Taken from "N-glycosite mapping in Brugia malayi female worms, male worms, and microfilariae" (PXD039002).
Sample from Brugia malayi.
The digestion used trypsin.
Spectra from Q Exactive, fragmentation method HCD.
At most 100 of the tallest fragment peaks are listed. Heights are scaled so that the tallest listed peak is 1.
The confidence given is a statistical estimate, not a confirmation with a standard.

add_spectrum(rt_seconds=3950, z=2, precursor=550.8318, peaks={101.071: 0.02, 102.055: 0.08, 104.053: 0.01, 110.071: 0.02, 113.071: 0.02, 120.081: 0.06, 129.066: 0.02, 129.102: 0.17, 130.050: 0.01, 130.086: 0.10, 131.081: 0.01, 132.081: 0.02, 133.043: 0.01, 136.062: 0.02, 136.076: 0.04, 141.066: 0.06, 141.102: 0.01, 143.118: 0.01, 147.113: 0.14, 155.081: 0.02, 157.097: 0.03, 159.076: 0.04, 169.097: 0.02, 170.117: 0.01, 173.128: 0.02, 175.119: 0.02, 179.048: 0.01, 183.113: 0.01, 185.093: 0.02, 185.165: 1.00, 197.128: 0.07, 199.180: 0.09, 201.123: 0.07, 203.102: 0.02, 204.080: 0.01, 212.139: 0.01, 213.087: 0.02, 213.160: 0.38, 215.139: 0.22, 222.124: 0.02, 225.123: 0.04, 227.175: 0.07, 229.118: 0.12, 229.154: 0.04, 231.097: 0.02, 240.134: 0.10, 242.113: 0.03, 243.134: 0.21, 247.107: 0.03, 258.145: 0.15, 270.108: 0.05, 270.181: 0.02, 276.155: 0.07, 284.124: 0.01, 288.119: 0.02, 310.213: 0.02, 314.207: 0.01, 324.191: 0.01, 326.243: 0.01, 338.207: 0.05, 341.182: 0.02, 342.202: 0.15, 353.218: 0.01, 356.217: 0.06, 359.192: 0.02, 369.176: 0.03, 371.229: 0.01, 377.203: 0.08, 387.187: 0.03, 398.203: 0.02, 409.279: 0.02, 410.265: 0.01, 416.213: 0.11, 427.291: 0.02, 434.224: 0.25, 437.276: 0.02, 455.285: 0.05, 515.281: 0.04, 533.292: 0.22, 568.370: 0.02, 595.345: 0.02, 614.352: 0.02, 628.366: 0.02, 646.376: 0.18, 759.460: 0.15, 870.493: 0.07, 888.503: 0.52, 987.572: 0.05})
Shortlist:
* LVELLVGTEK 99%
Mods: none; Explained intensity: 86%; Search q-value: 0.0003; From protein: D-lactate dehydratase (Bm1804, A0A0H5S602); Neutral mass: 1099.649 Da; Order not shown by the fragments: none
Marked peaks: 102.055 = imm. E | 129.102 = y1-H2O | 130.086 = y1-NH3 | 131.081 = GT-CO internal | 141.066 = GT-H2O internal | 147.113 = y1 | 157.097 = VG internal | 159.076 = GT internal | 185.165 = a2 | 199.180 = LL-CO internal | 201.123 = VE-CO internal | 203.102 = TE-CO internal | 213.087 = TE-H2O internal | 213.160 = b2 | 215.139 = EL-CO internal | 225.123 = EL-H2O internal | 227.175 = LL internal | 229.118 = VE internal | 231.097 = TE internal | 243.134 = EL internal | 258.145 = y2-H2O | 270.108 = GTE-H2O internal | 270.181 = LVG internal | 276.155 = y2 | 288.119 = GTE internal | 314.207 = a3 | 324.191 = b3-H2O | 326.243 = LLV internal | 338.207 = ELL-H2O internal | 342.202 = b3 | 356.217 = ELL internal | 359.192 = y3-H2O | 371.229 = y7-H2O^2 | 377.203 = y3 | 387.187 = VGTE internal | 416.213 = y4-H2O | 427.291 = a4 | 434.224 = y4 | 437.276 = b4-H2O | 455.285 = b4 | 515.281 = y5-H2O | 533.292 = y5 | 568.370 = b5 | 628.366 = y6-H2O | 646.376 = y6 | 759.460 = y7 | 870.493 = y8-H2O | 888.503 = y8 | 987.572 = y9